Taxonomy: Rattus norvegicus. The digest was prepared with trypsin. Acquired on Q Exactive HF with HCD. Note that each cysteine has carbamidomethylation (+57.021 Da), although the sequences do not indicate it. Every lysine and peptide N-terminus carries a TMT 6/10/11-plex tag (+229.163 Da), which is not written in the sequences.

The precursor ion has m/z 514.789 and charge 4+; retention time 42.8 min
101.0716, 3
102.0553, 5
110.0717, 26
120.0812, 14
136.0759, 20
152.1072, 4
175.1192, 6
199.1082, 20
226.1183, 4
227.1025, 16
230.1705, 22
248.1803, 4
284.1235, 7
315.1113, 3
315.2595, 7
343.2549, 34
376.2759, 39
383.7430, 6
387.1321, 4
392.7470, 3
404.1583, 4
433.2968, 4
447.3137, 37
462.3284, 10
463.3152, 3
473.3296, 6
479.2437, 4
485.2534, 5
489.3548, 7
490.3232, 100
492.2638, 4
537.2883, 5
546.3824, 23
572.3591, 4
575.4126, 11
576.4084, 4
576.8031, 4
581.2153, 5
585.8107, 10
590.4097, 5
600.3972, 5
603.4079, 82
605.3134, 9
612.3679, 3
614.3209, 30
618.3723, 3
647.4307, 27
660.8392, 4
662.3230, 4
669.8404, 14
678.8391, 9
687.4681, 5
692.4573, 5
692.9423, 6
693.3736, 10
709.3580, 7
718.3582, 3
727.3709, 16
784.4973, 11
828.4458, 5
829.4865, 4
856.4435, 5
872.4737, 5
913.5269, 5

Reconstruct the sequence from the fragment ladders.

Precursor record: m/z 514.789 | charge 4+ | neutral mass 2055.127 Da.

The y series is read from the C-terminus and starts from water plus a proton (19.018):
y1 376.2759: +357.2581 = K(+229.16)
y2 447.3137: +71.0378 = A
y3 546.3824: +99.0687 = V
y4 647.4307: +101.0483 = T
y5 784.4973: +137.0666 = H
y6 913.5269: +129.0296 = E
Intact peptide (MH+) less the final y ion: 1142.61 = a gap that this step does not resolve

b series (read from the N-terminus; start 1.007, a proton):
b1 343.2549: +342.2476 = L/I with the terminal +229.16
b2 490.3232: +147.0683 = F
b3 603.4079: +113.0847 = L/I

b 603.4079 plus y 913.5269 differs from the neutral mass plus two protons by 540.21 = a gap that this step does not resolve

So far the sequence reads LFL[540.21]EHTVAK, with masses in place of the unread parts. L is written for L/I.

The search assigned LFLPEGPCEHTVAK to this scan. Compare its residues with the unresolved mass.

PEGPC[Carbamidomethyl] weighs 540.200, for the gap of 540.21.
The whole peptide comes to 2055.123 Da, against 2055.127 measured.

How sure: 0.99
What each peak is: {"imm(E)": 102.0553, "imm(H)": 110.0717, "imm(F)": 120.0812, "int(PE-CO)": 199.1082, "int(PE)": 227.1025, "tag ion": 230.1705, "int(PEG)": 284.1235, "int(GPC)": 315.1113, "a1+": 315.2595, "b1+": 343.2549, "y1+": 376.2759, "y5-H2O++": 383.7430, "int(PCE)": 387.1321, "y5++": 392.7470, "y2+": 447.3137, "a2+": 462.3284, "y11+++": 485.2534, "b2+": 490.3232, "y7++": 537.2883, "y3+": 546.3824, "a3+": 575.4126, "y8-H2O++": 576.8031, "y8++": 585.8107, "b3+": 603.4079, "y9-H2O++": 605.3134, "y9++": 614.3209, "y4+": 647.4307, "y10-H2O++": 669.8404, "y10++": 678.8391, "y11-H2O++": 718.3582, "y11++": 727.3709, "y5+": 784.4973, "y6+": 913.5269}